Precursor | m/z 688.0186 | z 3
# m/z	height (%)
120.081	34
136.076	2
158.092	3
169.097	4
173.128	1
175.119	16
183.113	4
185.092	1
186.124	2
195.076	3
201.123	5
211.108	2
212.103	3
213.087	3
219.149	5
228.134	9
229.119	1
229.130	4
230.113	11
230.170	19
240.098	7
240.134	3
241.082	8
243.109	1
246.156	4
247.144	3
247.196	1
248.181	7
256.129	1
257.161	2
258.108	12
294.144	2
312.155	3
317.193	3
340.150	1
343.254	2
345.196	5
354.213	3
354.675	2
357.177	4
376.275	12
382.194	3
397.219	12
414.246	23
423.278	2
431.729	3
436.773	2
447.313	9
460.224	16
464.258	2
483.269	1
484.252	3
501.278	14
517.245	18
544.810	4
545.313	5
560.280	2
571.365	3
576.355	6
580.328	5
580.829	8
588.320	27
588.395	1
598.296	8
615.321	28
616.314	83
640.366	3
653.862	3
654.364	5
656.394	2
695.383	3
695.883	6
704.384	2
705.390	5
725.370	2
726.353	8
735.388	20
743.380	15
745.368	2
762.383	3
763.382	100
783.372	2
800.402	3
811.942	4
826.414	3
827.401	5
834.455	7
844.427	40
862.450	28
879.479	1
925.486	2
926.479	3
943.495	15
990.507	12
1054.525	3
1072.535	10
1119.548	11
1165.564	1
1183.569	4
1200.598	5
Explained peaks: 120.08 imm(F), 158.09 y1-NH3, 169.10 internal PA, 173.13 internal VT-CO, 175.12 y1, 183.11 internal VT-H2O, 185.09 internal SP, 201.12 internal VT, 211.11 internal EV-H2O, 212.10 internal TQ-H2O, 219.15 internal VF-CO, 228.13 internal VQ, 229.12 internal EV, 229.13 y2-NH3, 230.11 internal TQ, 230.17 tag ion, 240.10 internal QE-H2O, 240.13 internal PAA, 243.11 internal QN, 246.16 y2, 247.14 internal VF, 256.13 internal SPA, 258.11 internal QE, 317.19 y3, 345.20 b1, 357.18 internal VQE, 397.22 y4-NH3, 414.25 y4, 460.22 b2, 483.27 y5-H2O, 484.25 y5-NH3, 501.28 y5, 517.25 b3, 588.32 a4, 615.32 y6, 616.31 b4, 725.37 y7-H2O, 726.35 y7-NH3, 735.39 a5, 743.38 y7, 745.37 b5-H2O, 763.38 b5, 826.41 y8-H2O, 827.40 y8-NH3, 834.46 a6, 844.43 y8, 862.45 b6, 925.49 y9-H2O, 943.50 y9, 990.51 b7, 1054.53 y10-H2O, 1072.54 y10, 1119.55 b8, 1183.57 y11-NH3, 1200.60 y11
Best candidate: [TMT6plex]-DDGVFVQEVTQNSPAAR (very strong, 99%)
PTMs: a TMT 6/10/11-plex tag on the N-terminus
Theoretical neutral mass: 2061.0330 Da
Error: +0.5 ppm
Matched intensity: 80%
From protein: Neuroblast differentiation-associated protein AHNAK (AHNAK, Q09666)
Position in protein: 29-45

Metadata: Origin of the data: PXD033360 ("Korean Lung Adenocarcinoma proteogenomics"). Sample organism: Homo sapiens. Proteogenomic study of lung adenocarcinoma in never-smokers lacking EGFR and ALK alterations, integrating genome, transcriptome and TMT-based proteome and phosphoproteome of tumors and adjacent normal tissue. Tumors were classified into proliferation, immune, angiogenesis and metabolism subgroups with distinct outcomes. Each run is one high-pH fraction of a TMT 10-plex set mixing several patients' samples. Sample conditions: material: lung tissue; clinical group: never-smoker lung adenocarcinoma without EGFR or ALK alteration; extract: tryptic peptides, high-pH reversed-phase fraction, global proteome; fraction: 15. enzyme=trypsin. Mass spectrometer Q Exactive, fragmentation HCD.